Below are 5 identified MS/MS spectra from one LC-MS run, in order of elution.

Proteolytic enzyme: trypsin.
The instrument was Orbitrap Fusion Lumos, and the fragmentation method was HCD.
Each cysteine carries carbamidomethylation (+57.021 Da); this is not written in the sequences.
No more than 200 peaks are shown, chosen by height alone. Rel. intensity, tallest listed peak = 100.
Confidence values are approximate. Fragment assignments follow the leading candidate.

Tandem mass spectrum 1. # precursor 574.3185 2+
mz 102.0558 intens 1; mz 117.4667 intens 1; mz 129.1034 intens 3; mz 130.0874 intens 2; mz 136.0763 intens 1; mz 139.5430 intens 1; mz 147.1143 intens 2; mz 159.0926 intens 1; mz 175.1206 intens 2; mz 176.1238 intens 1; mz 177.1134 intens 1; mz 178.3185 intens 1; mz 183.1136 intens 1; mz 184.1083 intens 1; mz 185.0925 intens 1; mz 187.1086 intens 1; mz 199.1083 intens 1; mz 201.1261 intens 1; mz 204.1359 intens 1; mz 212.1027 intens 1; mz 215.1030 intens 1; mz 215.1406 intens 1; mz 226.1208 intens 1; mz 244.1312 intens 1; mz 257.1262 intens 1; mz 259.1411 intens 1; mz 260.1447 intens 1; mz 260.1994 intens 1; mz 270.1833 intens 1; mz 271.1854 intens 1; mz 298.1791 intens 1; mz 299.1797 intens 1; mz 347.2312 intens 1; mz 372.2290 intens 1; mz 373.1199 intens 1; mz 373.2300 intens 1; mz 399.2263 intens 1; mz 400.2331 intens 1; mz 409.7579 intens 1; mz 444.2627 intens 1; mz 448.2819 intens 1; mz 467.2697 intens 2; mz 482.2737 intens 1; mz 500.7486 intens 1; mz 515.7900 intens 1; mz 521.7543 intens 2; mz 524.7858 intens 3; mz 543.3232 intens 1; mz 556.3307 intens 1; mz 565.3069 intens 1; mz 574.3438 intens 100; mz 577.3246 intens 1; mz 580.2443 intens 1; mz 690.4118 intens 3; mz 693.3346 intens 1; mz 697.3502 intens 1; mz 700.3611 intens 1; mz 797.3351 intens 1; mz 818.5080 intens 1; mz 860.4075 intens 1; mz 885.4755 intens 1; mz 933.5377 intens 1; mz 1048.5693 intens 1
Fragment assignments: 147.1143 y1, 260.1994 y2, 347.2312 y3, 448.2819 y4, 577.3246 y5, 690.4118 y6, 818.5080 y7, 409.7579 y7++, 933.5377 y8, 467.2697 y8++, 1048.5693 y9, 524.7858 y9++, 215.1030 b2, 700.3611 b6, 129.1034 y1-H2O, 130.0874 y1-NH3, 187.1086 a2, 102.0558 E immonium
Sequences that fit:
- VDDKLETSIK: 99%

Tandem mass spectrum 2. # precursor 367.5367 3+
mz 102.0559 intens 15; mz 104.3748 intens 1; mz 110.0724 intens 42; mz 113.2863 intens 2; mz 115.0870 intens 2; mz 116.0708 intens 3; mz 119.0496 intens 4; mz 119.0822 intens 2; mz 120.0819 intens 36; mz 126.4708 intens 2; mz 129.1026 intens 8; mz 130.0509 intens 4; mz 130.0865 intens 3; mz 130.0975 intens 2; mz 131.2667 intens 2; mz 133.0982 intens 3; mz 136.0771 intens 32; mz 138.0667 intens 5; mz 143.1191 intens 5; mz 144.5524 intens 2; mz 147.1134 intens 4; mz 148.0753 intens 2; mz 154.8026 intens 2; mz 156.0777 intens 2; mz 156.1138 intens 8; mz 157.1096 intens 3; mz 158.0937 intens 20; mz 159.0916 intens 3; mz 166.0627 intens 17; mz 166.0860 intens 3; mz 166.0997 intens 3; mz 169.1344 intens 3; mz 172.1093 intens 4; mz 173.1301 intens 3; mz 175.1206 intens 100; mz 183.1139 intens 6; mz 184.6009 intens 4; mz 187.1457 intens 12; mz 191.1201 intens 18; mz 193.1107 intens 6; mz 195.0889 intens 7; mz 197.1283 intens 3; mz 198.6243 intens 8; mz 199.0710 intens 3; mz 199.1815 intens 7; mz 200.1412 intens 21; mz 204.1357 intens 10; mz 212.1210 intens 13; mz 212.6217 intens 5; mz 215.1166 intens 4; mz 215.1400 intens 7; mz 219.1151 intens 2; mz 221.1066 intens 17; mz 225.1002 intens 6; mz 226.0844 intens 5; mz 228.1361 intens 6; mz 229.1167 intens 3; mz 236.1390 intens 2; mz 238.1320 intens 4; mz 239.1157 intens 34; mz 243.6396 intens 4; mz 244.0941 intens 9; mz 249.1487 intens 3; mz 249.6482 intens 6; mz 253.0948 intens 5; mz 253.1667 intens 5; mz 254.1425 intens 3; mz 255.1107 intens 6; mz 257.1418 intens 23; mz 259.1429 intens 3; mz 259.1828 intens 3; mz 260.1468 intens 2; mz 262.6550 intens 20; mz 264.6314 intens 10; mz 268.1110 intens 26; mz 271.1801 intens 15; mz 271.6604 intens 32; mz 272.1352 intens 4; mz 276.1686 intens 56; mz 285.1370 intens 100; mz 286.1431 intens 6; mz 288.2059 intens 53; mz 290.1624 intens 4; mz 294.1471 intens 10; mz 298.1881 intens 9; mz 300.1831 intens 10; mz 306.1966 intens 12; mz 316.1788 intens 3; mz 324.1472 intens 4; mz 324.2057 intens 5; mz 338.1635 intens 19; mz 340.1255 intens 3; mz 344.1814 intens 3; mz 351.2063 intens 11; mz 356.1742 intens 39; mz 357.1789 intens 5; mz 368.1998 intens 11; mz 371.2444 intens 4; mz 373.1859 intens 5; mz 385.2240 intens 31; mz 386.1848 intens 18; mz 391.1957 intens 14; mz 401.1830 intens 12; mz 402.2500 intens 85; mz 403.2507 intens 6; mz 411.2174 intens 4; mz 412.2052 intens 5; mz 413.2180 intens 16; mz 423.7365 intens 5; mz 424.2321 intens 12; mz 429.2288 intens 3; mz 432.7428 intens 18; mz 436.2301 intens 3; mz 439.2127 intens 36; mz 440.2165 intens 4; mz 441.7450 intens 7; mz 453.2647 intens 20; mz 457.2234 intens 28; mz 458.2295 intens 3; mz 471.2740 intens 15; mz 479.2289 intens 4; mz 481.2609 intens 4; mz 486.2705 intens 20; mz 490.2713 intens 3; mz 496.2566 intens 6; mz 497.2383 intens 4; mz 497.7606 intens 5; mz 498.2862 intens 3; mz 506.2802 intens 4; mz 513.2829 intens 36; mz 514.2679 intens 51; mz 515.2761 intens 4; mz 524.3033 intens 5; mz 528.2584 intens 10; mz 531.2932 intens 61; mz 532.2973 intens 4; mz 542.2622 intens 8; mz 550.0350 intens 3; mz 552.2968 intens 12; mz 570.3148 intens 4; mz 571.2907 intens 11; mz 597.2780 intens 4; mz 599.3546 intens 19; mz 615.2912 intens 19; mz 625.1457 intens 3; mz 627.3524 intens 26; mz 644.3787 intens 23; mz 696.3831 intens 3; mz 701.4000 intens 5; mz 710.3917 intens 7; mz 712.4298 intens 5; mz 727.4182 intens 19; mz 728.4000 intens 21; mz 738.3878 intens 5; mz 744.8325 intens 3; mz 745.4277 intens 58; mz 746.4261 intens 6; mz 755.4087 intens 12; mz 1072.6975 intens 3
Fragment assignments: 175.1206 y1, 288.2059 y2, 402.2500 y3, 531.2932 y4, 644.3787 y5, 745.4277 y6, 249.1487 y6+++, 441.7450 y7++, 219.1151 b2, 356.1742 b3, 457.2234 b4, 229.1167 b4++, 570.3148 b5, 157.1096 y1-H2O, 158.0937 y1-NH3, 271.1801 y2-NH3, 385.2240 y3-NH3, 513.2829 y4-H2O, 514.2679 y4-NH3, 257.1418 y4-H2O++, 627.3524 y5-NH3, 727.4182 y6-H2O, 728.4000 y6-NH3, 432.7428 y7-H2O++, 506.2802 y8-H2O++, 338.1635 b3-H2O, 439.2127 b4-H2O, 552.2968 b5-H2O, 191.1201 a2, 429.2288 a4, 187.1457 int TI-CO, 197.1283 int TI-H2O, 200.1412 int NI-CO, 215.1400 int TI, 221.1066 int HT-H2O, 226.0844 int EN-H2O, 228.1361 int NI, 239.1157 int HT, 244.0941 int EN, 285.1370 int FH, 357.1789 int IEN, 386.1848 int FHT, 458.2295 int TIEN, 102.0559 E immonium, 110.0724 H immonium, 120.0819 F immonium, 286.1431 int FH isotope, 403.2507 y3 isotope, 440.2165 b4-H2O isotope, 515.2761 y4-NH3 isotope, 532.2973 y4 isotope, 746.4261 y6 isotope
Sequences that fit:
- AFHTIENIR: 99%

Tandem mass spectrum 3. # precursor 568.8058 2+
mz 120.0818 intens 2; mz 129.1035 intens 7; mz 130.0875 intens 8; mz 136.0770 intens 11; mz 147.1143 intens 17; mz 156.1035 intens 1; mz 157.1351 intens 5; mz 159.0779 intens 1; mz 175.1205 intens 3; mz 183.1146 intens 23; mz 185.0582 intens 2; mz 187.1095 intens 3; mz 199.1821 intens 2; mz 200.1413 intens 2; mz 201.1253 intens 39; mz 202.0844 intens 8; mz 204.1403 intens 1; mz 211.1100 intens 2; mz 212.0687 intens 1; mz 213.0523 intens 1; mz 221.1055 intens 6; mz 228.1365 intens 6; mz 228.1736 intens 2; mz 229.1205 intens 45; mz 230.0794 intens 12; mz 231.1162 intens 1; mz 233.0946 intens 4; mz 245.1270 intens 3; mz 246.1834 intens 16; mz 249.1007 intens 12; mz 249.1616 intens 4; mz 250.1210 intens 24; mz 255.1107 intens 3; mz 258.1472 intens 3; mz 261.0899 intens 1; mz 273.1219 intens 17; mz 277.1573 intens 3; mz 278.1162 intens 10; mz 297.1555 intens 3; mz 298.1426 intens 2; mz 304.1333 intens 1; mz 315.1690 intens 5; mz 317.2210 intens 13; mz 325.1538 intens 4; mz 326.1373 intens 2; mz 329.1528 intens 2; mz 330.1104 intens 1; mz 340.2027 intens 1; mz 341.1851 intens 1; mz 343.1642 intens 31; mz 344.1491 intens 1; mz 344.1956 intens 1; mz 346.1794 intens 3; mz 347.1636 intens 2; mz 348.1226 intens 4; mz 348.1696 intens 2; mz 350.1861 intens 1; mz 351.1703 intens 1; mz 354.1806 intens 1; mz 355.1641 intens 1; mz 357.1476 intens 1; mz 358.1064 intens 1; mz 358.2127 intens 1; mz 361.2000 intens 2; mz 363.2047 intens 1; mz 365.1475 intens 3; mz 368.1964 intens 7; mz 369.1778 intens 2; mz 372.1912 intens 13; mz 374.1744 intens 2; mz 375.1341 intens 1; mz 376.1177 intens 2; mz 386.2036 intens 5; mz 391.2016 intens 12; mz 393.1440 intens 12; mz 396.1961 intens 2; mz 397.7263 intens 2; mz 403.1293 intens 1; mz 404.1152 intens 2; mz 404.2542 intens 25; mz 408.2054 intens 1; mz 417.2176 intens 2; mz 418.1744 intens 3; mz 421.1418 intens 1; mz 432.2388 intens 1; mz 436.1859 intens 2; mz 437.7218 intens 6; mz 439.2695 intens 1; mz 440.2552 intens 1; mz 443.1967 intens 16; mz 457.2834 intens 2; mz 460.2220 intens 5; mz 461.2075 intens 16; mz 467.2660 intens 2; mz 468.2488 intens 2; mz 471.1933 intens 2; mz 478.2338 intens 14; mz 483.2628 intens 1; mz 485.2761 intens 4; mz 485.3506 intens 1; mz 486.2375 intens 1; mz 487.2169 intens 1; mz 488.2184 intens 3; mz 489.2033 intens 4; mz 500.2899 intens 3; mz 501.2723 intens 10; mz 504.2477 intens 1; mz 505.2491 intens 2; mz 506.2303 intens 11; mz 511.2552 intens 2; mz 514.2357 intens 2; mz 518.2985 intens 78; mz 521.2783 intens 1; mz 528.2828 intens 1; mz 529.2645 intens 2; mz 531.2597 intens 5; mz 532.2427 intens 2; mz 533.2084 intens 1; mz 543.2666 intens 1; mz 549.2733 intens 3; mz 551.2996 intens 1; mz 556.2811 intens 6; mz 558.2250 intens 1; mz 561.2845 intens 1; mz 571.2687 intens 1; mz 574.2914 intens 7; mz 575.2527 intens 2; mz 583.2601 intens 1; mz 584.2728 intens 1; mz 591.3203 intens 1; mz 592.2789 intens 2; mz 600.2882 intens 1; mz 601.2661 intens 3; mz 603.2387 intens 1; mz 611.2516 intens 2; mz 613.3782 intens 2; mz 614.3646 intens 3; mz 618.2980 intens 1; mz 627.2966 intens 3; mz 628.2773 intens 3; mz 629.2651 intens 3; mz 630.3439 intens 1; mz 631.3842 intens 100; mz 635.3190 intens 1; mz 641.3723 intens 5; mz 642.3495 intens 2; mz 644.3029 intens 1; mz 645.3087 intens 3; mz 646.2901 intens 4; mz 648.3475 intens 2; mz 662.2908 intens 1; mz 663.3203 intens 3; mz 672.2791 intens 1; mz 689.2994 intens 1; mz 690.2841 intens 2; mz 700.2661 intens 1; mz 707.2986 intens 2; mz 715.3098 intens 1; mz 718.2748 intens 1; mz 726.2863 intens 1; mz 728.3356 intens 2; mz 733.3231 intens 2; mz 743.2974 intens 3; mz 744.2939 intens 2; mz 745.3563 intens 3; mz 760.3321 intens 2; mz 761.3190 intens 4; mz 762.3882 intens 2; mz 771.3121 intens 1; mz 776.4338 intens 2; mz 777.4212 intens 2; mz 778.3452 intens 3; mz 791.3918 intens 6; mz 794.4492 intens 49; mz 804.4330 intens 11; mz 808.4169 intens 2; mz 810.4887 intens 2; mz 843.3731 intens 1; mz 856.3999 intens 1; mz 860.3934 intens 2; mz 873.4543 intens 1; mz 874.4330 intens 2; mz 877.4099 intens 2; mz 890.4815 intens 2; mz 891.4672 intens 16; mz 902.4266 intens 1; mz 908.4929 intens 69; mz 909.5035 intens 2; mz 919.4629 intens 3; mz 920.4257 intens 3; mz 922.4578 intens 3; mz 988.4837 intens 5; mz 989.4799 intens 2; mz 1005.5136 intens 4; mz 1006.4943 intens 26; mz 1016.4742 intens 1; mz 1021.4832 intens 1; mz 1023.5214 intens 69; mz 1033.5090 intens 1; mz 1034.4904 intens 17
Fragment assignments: 147.1143 y1, 246.1834 y2, 317.2210 y3, 404.2542 y4, 518.2985 y5, 631.3842 y6, 794.4492 y7, 397.7263 y7++, 908.4929 y8, 1023.5214 y9, 229.1205 b2, 343.1642 b3, 506.2303 b4, 129.1035 y1-H2O, 130.0875 y1-NH3, 228.1736 y2-H2O, 500.2899 y5-H2O, 501.2723 y5-NH3, 613.3782 y6-H2O, 776.4338 y7-H2O, 777.4212 y7-NH3, 890.4815 y8-H2O, 891.4672 y8-NH3, 1005.5136 y9-H2O, 1006.4943 y9-NH3, 211.1100 b2-H2O, 325.1538 b3-H2O, 326.1373 b3-NH3, 488.2184 b4-H2O, 489.2033 b4-NH3, 201.1253 a2, 315.1690 a3, 478.2338 a4, 159.0779 int SA, 200.1413 int IN-CO, 202.0844 int NS, 228.1365 int IN, 230.0794 int DN, 249.1616 int YI-CO, 250.1210 int NY-CO, 255.1107 int NSA-H2O, 258.1472 int SAV, 273.1219 int NSA, 277.1573 int YI, 278.1162 int NY, 372.1912 int NSAV, 391.2016 int NYI, 393.1440 int DNY, 505.2491 int NYIN, 136.0770 Y immonium, 909.5035 y8 isotope
Sequences that fit:
- LDNYINSAVK: 99%

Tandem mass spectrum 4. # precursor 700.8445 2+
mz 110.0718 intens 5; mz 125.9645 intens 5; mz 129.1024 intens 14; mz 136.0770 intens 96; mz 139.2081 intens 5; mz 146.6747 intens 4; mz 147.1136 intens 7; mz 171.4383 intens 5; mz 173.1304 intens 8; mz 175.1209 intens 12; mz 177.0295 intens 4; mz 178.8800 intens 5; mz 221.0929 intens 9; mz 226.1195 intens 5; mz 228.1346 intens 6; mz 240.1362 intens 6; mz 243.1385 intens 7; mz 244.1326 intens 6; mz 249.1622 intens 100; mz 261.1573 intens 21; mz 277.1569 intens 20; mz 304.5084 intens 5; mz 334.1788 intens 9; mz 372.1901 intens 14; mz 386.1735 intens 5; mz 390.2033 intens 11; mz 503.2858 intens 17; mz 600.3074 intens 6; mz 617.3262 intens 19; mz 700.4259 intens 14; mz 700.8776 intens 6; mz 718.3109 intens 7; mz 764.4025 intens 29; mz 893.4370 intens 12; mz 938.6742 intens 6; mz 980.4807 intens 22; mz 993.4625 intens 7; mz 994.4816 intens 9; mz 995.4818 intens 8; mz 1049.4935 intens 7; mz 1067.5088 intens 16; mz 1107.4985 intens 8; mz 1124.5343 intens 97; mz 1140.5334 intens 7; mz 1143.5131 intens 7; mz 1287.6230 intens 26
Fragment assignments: 147.1136 y1, 261.1573 y2, 390.2033 y3, 503.2858 y4, 617.3262 y5, 764.4025 y6, 893.4370 y7, 980.4807 y8, 1067.5088 y9, 1124.5343 y10, 277.1569 b2, 334.1788 b3, 1140.5334 b10, 129.1024 y1-H2O, 244.1326 y2-NH3, 372.1901 y3-H2O, 600.3074 y5-NH3, 1049.4935 y9-H2O, 1107.4985 y10-NH3, 993.4625 b9-H2O, 249.1622 a2, 221.0929 int YG, 228.1346 int NL, 136.0770 Y immonium
Sequences that fit:
- IYGSSEFNLENK: 99%

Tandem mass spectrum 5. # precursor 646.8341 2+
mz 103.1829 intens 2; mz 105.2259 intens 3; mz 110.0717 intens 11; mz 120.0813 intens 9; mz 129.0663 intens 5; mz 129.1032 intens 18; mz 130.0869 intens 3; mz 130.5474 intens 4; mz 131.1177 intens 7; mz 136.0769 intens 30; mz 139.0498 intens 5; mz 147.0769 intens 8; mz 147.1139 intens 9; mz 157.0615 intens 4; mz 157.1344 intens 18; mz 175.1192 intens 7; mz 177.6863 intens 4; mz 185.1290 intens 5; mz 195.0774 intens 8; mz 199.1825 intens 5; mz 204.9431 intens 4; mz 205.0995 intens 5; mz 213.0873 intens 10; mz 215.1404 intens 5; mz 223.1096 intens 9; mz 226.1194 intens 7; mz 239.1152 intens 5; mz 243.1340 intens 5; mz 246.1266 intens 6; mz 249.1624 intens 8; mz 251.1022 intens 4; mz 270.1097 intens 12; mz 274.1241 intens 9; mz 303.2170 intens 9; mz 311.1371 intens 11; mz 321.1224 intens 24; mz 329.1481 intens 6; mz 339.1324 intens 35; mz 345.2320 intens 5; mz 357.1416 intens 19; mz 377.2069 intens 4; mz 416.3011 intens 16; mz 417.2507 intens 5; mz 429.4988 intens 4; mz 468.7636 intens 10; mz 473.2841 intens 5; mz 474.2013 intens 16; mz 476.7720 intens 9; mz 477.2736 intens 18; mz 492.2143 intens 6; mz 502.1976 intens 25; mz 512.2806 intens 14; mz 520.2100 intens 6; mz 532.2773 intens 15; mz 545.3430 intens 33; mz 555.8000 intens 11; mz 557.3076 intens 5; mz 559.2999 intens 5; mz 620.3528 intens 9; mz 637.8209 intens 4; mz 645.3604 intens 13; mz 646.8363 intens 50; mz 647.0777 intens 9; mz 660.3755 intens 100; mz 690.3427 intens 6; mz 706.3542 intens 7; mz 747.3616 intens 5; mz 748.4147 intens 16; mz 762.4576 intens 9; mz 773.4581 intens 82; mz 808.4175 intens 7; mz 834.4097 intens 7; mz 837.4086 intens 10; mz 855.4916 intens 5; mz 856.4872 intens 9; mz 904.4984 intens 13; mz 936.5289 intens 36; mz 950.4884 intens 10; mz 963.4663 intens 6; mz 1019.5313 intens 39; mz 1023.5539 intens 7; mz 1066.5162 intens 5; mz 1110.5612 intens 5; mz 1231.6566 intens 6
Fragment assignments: 147.1139 y1, 303.2170 y2, 416.3011 y3, 545.3430 y4, 660.3755 y5, 773.4581 y6, 936.5289 y7, 468.7636 y7++, 1023.5539 y8, 512.2806 y8++, 555.8000 y9++, 270.1097 b3, 357.1416 b4, 520.2100 b5, 129.1032 y1-H2O, 130.0869 y1-NH3, 339.1324 b4-H2O, 502.1976 b5-H2O, 329.1481 a4, 492.2143 a5, 637.8209 p-H2O++, 646.8363 p++, 215.1404 int EI-CO, 223.1096 int SY-CO, 243.1340 int EI, 251.1022 int SY, 136.0769 Y immonium
Sequences that fit:
- [Gln->pyro-Glu]-QASSYIDEIRK: 99%